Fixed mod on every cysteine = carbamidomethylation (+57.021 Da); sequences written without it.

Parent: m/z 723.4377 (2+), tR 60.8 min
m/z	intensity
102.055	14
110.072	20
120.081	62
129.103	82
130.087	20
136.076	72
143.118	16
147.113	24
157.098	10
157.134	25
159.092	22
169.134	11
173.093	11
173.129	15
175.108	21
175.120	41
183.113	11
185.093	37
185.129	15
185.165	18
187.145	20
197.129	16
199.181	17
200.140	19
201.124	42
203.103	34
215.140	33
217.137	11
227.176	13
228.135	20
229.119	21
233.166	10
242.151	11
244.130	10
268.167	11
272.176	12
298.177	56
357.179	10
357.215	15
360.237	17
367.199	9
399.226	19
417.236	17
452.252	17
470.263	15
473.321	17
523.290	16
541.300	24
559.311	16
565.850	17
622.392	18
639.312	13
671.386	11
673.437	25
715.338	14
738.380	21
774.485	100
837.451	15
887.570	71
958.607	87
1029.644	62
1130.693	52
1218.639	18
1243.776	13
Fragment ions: y(1)+ = 175.12, y(3)+ = 360.24, y(4)+ = 473.32, y(6)+ = 673.44, y(7)+ = 774.49, y(8)+ = 887.57, y(9)+ = 958.61, y(10)+ = 1029.64, y(11)+ = 1130.69, y(11)++ = 565.85, y(12)+ = 1243.78, y(12)++ = 622.39, b(2)+ = 203.10, b(4)+ = 417.24, b(6)+ = 559.31, b(2)-H2O+ = 185.09, b(3)-H2O+ = 298.18, b(4)-H2O+ = 399.23, b(5)-H2O+ = 470.26, b(6)-H2O+ = 541.30, a(2)+ = 175.11, internal-AI-CO = 157.13, internal-TA = 173.09, internal-TV-CO = 173.13, internal-TV-H2O = 183.11, internal-AI = 185.13, internal-TL-CO = 187.15, internal-TL-H2O = 197.13, internal-TV = 201.12, internal-TL = 215.14, internal-TAA = 244.13, internal-LTAA = 357.22
Putative IDs: {"TTLTAAITTVLGKR": "99%"}
Chemical formula: C63H116N18O20 | Bonds covered: 10 of 13 | Observed mass: 1444.861 Da | Order taken from the database: T9-V10, G12-K13

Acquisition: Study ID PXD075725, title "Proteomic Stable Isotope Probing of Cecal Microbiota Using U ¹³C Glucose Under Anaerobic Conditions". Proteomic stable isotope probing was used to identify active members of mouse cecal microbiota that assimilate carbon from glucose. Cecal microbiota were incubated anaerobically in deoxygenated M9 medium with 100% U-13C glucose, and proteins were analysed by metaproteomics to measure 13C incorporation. Conditions of this sample: organism: mouse cecal microbiota; treatment: 100% U-13C glucose labelling; medium: deoxygenated M9 medium with 0.3 g/L sodium thioglycolate; setting: anaerobic incubation. Proteolysis: trypsin. Fragmentation was carried out by HCD, with Orbitrap Fusion Lumos as the instrument.